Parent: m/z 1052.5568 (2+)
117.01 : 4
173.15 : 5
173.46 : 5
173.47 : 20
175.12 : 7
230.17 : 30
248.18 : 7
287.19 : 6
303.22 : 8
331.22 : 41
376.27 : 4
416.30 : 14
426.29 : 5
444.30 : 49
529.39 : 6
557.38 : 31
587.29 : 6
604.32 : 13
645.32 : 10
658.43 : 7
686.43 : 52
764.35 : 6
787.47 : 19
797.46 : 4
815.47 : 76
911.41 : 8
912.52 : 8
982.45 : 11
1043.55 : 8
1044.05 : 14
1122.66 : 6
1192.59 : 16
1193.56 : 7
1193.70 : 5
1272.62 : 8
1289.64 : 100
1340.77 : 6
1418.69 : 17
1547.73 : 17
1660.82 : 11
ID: [TMT6plex]-TIIEEPPLAFC[Carbamidomethyl]PFQGR, 99%
Elemental formula: C94[13C]4H151N22[15N]O26S | Calculated mass: 2103.1026 Da | Precursor mass error: -1.7 ppm | Explained intensity: 91% | Bonds covered: 11 of 15 | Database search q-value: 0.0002 | Protein match: Pre-mRNA-splicing factor RSE1 (CTHT_0024090, G0S5A2) | Position in protein: 939-954 | Observed mass: 2103.099 Da | Residues whose order the peaks leave open: P7-L8, P12-G15
Fragment annotation: 175.12 y1, 230.17 cleaved tag, 303.22 a1, 331.22 b1, 416.30 a2, 426.29 b2-H2O, 444.30 b2, 529.39 a3, 557.38 b3, 587.29 y5-NH3, 604.32 y5, 645.32 y11++, 658.43 a4, 686.43 b4, 764.35 y6, 787.47 a5, 797.46 b5-H2O, 815.47 b5, 911.41 y7, 912.52 b6, 982.45 y8, 1043.55 prec-H2O++, 1044.05 prec-NH3++, 1122.66 b8, 1192.59 y10, 1193.70 b9, 1272.62 y11-NH3, 1289.64 y11, 1340.77 b10, 1418.69 y12, 1547.73 y13, 1660.82 y14

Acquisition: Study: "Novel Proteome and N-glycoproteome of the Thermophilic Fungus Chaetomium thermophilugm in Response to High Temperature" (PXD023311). Source organism: Thermochaetoides thermophila. Recorded for this sample: strain: CGMCC 3.17990; material: mycelium; medium: CCM medium; time: 3 days growth; temperature: 30, 50 and 55 °C mixed in one TMT set; fraction: 10. The enzyme used for digestion was trypsin. Precursors were fragmented using HCD; instrument: Q Exactive Plus.